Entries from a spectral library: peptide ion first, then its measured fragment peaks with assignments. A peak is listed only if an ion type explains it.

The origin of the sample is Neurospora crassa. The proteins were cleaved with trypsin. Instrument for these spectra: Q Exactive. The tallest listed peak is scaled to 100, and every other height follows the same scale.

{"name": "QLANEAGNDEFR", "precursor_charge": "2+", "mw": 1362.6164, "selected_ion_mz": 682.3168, "mzs": [101.071, 112.088, 120.081, 129.066, 158.093, 175.120, 186.088, 214.156, 224.140, 225.124, 226.083, 242.151, 244.094, 295.177, 296.162, 297.120, 313.189, 315.131, 322.188, 433.218, 451.231, 538.261, 539.247, 566.256, 673.316, 720.302, 737.323, 808.360, 919.387, 937.396, 1051.433, 1105.439, 1122.476], "intensities": [15, 8, 52, 17, 19, 75, 30, 96, 41, 24, 14, 29, 21, 15, 15, 7, 24, 23, 76, 9, 56, 8, 23, 9, 16, 8, 99, 100, 21, 41, 38, 14, 87], "assignment": ["a1", "immonium R-NH3", "immonium F", "AG internal", "y1-NH3", "y1", "AN internal", "a2", "b2-H2O", "b2-NH3", "NE-H2O internal", "b2", "NE internal", "b3-H2O", "b3-NH3", "ANE-H2O internal", "b3", "ANE internal", "y2", "y3-H2O", "y3", "b5-H2O", "b5-NH3", "y4", "parent-H2O 2+", "y6-NH3", "y6", "y7", "y8-H2O", "y8", "y9", "y10-NH3", "y10"]}
Match probability: 99%